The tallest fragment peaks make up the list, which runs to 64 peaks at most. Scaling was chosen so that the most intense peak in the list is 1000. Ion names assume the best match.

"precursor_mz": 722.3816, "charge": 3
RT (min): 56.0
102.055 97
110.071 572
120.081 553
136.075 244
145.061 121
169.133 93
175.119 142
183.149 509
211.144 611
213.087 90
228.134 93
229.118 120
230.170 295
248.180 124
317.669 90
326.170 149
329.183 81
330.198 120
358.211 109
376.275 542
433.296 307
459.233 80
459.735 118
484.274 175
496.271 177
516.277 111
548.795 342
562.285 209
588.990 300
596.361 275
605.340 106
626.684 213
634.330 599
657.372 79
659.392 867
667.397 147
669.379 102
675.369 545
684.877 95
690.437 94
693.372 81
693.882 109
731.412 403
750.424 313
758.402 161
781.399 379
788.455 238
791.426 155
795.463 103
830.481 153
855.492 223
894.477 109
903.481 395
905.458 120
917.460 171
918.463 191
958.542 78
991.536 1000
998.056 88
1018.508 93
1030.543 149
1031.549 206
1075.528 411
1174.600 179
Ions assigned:
120.081: immonium F
175.119: y1
230.170: whole tag
317.669: y5++
358.211: int(PLF)
496.271: y8++
562.285: b3
634.330: y5
675.369: b4
781.399: y6
788.455: b5
894.477: y7
903.481: b6
991.536: y8
1018.508: b7
1075.528: b8
1174.600: b9
Call: [TMT6plex]-AC[Carbamidomethyl]TLLDN[Deamidated]GVPLFPNTFR
Posterior probability: 99%
Molecular formula: C95[13C]4H154N23[15N]O28S
Intensity explained: 36%
Protein: Lysine--tRNA ligase (lysS, A0ABX6NL36)
Location: 22-38
Protein's organism: Oceanidesulfovibrio marinus
Order taken from the database: A1-T3, P13-F16

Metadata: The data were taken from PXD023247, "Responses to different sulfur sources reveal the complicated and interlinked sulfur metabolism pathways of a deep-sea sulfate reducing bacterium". The material is from Oceanidesulfovibrio marinus. Conditions of this sample: run type: fraction series; strain: CS1; material: cells. Cleaved with trypsin. Run on Q Exactive Plus, fragmented with HCD.